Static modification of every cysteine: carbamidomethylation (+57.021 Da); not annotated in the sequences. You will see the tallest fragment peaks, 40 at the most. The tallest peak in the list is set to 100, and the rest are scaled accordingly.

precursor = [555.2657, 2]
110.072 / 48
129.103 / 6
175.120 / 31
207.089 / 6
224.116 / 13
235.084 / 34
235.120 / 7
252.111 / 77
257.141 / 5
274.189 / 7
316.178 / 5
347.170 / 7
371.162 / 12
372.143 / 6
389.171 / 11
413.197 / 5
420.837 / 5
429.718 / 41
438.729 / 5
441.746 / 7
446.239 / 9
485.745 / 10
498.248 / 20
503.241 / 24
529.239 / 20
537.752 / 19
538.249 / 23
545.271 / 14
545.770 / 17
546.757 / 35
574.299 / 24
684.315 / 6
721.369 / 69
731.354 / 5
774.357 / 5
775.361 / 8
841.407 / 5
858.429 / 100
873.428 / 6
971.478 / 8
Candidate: NHHFQVGDR (high, 99%)
Modifications: none
Cleavage: one end was not made by the enzyme
Order not fixed by the main ion series: G7-D8
Identified fragments:
| m/z | ion |
|---|---|
| 175.120 | y(1) |
| 347.170 | y(3) |
| 446.239 | y(4) |
| 574.299 | y(5) |
| 721.369 | y(6) |
| 858.429 | y(7) |
| 429.718 | y(7)++ |
| 498.248 | y(8)++ |
| 252.111 | b(2) |
| 389.171 | b(3) |
| 841.407 | y(7)-NH3 |
| 235.084 | b(2)-NH3 |
| 371.162 | b(3)-H2O |
| 372.143 | b(3)-NH3 |
| 224.116 | a(2) |
| 546.757 | p-NH3++ |
| 413.197 | internal HFQ |
| 110.072 | immonium H |

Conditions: The sample is from Prevotella intermedia ATCC 25611 = DSM 20706. Experimental condition: strain: ATCC 25611. Proteins were cut into peptides with trypsin. The spectra were recorded on Orbitrap Fusion Lumos.